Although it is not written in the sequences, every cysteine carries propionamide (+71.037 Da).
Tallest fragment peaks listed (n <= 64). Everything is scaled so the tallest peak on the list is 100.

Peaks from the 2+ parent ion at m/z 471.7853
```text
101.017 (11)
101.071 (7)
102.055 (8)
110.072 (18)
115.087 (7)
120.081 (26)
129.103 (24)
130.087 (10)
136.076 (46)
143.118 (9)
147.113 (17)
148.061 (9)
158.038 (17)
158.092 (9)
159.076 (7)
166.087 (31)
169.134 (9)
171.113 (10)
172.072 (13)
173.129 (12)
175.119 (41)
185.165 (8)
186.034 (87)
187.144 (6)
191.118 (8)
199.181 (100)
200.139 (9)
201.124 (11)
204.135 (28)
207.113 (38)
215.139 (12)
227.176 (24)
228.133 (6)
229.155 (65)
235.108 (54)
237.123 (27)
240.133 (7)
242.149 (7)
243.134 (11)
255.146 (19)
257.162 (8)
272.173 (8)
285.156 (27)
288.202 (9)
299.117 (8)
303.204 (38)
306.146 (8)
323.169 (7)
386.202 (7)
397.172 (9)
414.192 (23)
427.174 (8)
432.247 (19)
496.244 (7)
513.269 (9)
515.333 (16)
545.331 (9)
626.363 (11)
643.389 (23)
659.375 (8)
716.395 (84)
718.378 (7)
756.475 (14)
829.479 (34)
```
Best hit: ILGNIEVGK
Reliability: 0.99
Modified residues: none
Chemical formula: C42H75N11O13
Precursor mass error: +1.6 ppm
Intensity explained: 34%
Cleavages seen: 8 of 8
Stretches of unproven order: none
Peak assignments: y1 147.113, y2 204.135, y3 303.204, y4 432.247, y5 545.331, y6 659.375, y7 716.395, y8 829.479, b2 227.176, y1-18 129.103, y1-17 130.087, a2 199.181, int(LGN) 285.156, Imm-E 102.055

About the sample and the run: The digesting enzyme was trypsin. Measurements were performed with Q Exactive as the instrument.